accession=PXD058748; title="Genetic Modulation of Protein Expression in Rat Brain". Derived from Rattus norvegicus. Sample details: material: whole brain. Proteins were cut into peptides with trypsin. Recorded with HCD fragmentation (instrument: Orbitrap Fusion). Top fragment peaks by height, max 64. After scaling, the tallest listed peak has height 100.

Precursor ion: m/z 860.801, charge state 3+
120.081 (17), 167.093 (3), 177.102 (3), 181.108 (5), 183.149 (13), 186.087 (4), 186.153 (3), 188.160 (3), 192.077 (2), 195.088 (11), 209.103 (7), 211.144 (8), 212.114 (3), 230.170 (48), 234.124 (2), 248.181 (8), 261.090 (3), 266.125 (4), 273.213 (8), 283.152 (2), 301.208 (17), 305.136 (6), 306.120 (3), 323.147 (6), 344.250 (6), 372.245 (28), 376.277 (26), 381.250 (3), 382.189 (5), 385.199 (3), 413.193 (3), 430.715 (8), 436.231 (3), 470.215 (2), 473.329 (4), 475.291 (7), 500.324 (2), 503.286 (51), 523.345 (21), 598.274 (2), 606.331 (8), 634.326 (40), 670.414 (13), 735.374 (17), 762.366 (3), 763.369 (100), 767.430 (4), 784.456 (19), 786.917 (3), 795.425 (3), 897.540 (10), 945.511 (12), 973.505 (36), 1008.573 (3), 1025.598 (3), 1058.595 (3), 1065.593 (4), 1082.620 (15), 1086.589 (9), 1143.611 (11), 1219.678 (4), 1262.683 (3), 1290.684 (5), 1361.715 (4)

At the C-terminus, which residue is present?
Lysine, written K.

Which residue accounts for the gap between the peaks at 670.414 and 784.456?
The gap amounts to 114.042; the matching residue is asparagine (N) at residue mass 114.043.

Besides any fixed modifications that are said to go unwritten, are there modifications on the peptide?
Yes; a TMT 6/10/11-plex tag on the N-terminus and a TMT 6/10/11-plex tag on K19.

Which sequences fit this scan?
(+229.16)-AAMMEPLIGFAHGQINFFK(+229.16) (prob. 0.99)

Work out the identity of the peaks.
ion	m/z
y1	376.277
y2	523.345
y3	670.414
y4	784.456
y5	897.540
y6	1025.598
y7	1082.620
y8	1219.678
b1	301.208
b2	372.245
b3	503.286
b4	634.326
b5	763.369
b7	973.505
b8	1086.589
b9	1143.611
b10	1290.684
b11	1361.715
y4-NH3	767.430
y6-NH3	1008.573
y7-NH3	1065.593
a1	273.213
a2	344.250
a3	475.291
a4	606.331
a5	735.374
a7	945.511
a8	1058.595
a10	1262.683
internal HG-CO	167.093
internal AH-CO	181.108
internal PL-CO	183.149
internal GQ	186.087
internal HG	195.088
internal AH	209.103
internal PL	211.144
internal ME	261.090
internal AHG	266.125
internal HGQ	323.147
internal PLIG	381.250
internal GFAH	413.193
internal HGQI	436.231
F immonium	120.081
whole tag	230.170

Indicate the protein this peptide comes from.
DCC-interacting protein 13-beta (Appl2, B4F779), residues 194 to 212.

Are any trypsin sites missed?
The peptide contains none.